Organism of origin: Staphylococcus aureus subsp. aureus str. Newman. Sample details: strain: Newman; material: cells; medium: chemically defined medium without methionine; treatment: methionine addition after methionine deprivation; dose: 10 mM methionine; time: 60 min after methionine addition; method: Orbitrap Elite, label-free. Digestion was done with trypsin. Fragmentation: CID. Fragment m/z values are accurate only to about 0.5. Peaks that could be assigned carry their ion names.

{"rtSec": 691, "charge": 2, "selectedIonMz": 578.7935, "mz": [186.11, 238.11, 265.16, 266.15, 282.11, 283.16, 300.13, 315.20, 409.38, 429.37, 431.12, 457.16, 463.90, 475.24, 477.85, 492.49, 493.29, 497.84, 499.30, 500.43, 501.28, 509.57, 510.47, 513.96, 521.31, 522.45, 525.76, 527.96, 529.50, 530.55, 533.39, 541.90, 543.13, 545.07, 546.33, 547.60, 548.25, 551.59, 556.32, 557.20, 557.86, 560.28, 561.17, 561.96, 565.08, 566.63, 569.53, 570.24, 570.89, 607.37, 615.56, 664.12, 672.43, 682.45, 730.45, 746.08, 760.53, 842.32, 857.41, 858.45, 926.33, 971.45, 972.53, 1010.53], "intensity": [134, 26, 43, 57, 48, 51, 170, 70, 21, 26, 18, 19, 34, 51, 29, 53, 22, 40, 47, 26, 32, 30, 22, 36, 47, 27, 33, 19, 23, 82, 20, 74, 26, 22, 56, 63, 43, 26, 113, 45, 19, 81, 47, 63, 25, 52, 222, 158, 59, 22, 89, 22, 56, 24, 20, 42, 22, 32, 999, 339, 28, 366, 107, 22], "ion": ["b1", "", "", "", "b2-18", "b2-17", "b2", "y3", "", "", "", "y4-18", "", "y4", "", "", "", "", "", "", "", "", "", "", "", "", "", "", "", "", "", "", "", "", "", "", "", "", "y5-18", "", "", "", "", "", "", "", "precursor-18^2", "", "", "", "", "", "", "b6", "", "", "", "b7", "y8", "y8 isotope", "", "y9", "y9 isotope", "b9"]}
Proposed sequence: [Carbamidomethyl]-KNPGEVC[Carbamidomethyl]PAK - moderate, 65% or K[Carbamidomethyl]NPGEVC[Carbamidomethyl]PAK - very low, 25%
Protein match: Alkyl hydroperoxide reductase C (ahpC, P0A0B5) | Position in protein: 162-171 | Precursor neutral mass: 1155.572 Da